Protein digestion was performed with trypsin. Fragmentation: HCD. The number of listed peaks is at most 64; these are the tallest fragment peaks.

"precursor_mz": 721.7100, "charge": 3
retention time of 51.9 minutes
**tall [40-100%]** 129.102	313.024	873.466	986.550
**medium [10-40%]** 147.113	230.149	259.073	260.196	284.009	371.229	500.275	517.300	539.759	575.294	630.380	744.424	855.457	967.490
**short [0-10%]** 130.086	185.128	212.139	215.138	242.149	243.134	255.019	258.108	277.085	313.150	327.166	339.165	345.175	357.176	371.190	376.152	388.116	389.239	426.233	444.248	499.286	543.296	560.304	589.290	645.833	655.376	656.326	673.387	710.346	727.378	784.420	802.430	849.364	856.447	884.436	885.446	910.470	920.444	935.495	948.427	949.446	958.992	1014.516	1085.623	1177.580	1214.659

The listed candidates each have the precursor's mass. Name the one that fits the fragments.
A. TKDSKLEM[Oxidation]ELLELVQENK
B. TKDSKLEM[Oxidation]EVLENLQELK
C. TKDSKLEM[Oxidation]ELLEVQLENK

B
Count the b and y ions that match: 10 for A, 20 for B and 10 for C.

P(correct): 99%
Assignments: y1-H2O+ = 129.102, y8+ = 986.550, y7+ = 873.466, y6+ = 744.424, b2+ = 230.149, y2+ = 260.196, y3-H2O+ = 371.229, y5+ = 630.380, y16++ = 967.490, y4+ = 517.300, y1+ = 147.113, y7-H2O+ = 855.457, b9++ = 539.759, y4-NH3+ = 500.275, EM[Oxidation]-H2O internal = 259.073, y3+ = 389.239, y9+ = 1085.623, b3+ = 345.175, EM[Oxidation] internal = 277.085, b2-H2O+ = 212.139, y1-NH3+ = 130.086, b10++ = 589.290, DSKL internal = 444.248, b6+ = 673.387, QE internal = 258.108, LE-CO internal = 215.138, b6-H2O+ = 655.376, M[Oxidation]EV internal = 376.152, LEN internal = 357.176, LE internal = 243.134, b5+ = 560.304, LEN-H2O internal = 339.165, y7-NH3+ = 856.447, y10+ = 1214.659, b11++ = 645.833, b10+ = 1177.580, LQE internal = 371.190, y4-H2O+ = 499.286, y16-CH4SO++ = 935.495, b7-H2O+ = 784.420, b3-H2O+ = 327.166, LQ internal = 242.149, b7+ = 802.430